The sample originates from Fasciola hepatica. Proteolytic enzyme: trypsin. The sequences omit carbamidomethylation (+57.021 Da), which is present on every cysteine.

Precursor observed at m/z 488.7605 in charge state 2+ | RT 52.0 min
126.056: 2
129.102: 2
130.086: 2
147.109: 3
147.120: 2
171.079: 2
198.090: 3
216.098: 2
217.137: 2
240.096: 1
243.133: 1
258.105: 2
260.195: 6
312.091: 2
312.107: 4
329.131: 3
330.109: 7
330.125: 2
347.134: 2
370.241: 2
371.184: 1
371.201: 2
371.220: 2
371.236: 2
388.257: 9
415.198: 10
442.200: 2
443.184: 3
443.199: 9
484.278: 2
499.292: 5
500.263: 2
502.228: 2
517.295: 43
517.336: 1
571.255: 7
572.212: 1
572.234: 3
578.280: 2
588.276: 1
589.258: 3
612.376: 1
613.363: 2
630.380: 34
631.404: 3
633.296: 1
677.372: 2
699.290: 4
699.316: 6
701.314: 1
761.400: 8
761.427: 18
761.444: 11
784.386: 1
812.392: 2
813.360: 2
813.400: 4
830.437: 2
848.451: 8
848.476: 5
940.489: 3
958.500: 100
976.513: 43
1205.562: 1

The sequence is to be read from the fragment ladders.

The precursor ion (m/z 488.7605, charge 2+) has a neutral mass of 975.506 Da.

y series, read from the C-terminus, starting from water plus a proton (19.018):
y2 260.195: +241.177 = a gap that may be K + L/I (this step gives no order)
y3 388.257: +128.062 = Q
y4 517.295: +129.038 = E
y5 630.380: +113.085 = L/I
y6 761.427: +131.047 = M
y7 848.451: +87.024 = S
The last y ion falls 128.06 short of MH+, which corresponds to Q

b series from the N-terminal end, starting value H+ (1.007):
b2 216.098: +215.091 = a gap that may be N + T, or Q + S (this step gives no order)
b3 347.134: +131.036 = M
b5 589.258: +242.124 = a gap that may be E + L/I, or K + N (this step gives no order)
Going from the last b ion to the whole peptide (MH+ minus water): 369.25 = a stretch of undetermined residues

Partial sequence: QSMLEQ<241.177>. L stands for leucine or isoleucine, which have the same mass.

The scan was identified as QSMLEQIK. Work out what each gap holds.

241.177 = IK (calculated 241.179)
The peptide's calculated mass is 975.506 Da.

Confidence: 99%
Fragment annotation: 129.102 (y1-H2O) | 130.086 (y1-NH3) | 198.090 (b2-H2O) | 216.098 (b2) | 243.133 (internal LE) | 260.195 (y2) | 329.131 (b3-H2O) | 330.109 (b3-NH3) | 347.134 (b3) | 370.241 (y3-H2O) | 371.236 (y3-NH3) | 388.257 (y3) | 443.199 (b4-NH3) | 484.278 (internal LEQI) | 499.292 (y4-H2O) | 500.263 (y4-NH3) | 502.228 (internal MLEQ) | 517.295 (y4) | 571.255 (b5-H2O) | 572.234 (b5-NH3) | 589.258 (b5) | 612.376 (y5-H2O) | 613.363 (y5-NH3) | 630.380 (y5) | 699.316 (b6-H2O) | 761.427 (y6) | 812.392 (b7-H2O) | 830.437 (y7-H2O) | 848.451 (y7) | 976.513 (parent)